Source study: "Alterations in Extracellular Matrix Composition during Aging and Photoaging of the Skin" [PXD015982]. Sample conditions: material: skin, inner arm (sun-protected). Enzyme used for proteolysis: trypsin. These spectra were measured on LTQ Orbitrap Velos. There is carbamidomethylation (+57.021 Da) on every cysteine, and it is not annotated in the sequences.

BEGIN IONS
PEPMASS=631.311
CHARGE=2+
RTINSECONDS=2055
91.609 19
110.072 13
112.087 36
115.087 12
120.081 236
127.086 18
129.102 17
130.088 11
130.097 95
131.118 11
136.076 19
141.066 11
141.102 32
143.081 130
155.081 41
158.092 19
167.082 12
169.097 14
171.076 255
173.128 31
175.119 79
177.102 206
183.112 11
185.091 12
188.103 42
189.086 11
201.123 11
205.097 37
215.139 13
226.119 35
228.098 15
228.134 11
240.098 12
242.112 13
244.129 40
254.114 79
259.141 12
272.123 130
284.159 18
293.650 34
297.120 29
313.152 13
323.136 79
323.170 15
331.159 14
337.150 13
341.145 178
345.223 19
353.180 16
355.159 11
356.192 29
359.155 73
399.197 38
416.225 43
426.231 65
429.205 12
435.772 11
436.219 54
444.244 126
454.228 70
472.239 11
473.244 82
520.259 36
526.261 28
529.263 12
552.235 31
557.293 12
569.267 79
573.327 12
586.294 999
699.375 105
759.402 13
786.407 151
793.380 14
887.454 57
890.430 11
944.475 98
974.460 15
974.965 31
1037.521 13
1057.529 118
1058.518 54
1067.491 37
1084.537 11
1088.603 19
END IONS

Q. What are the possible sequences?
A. GFP[+15.9949]GTSLP[+15.9949]GPSGR
ID confidence: 90%
Alternative assignments: n/a

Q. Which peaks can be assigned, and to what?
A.
R-NH3 immonium	112.09
F immonium	120.08
int(GP-CO)	127.09
int(P[+15.9949]G-CO)	143.08
int(GP)	155.08
y1-NH3	158.09
int(PS-H2O)	167.08
int(P[+15.9949]G)	171.08
int(SL-CO)	173.13
y1	175.12
a2	177.10
int(SL-H2O)	183.11
int(PS)	185.09
int(TS)	189.09
int(SL)	201.12
b2	205.10
int(GPS)	242.11
int(P[+15.9949]GT-H2O)	254.11
int(P[+15.9949]GT)	272.12
int(LP[+15.9949]G)	284.16
y6++	293.65
int(P[+15.9949]GPS)	355.16
int(P[+15.9949]GTS)	359.16
y4-NH3	399.20
y4	416.23
int(P[+15.9949]GTSL)	472.24
y5	473.24
y11-H2O++	520.26
y11++	529.26
y6-NH3	569.27
y6	586.29
y7	699.38
y8	786.41
y9	887.45
y10	944.48
y11	1057.53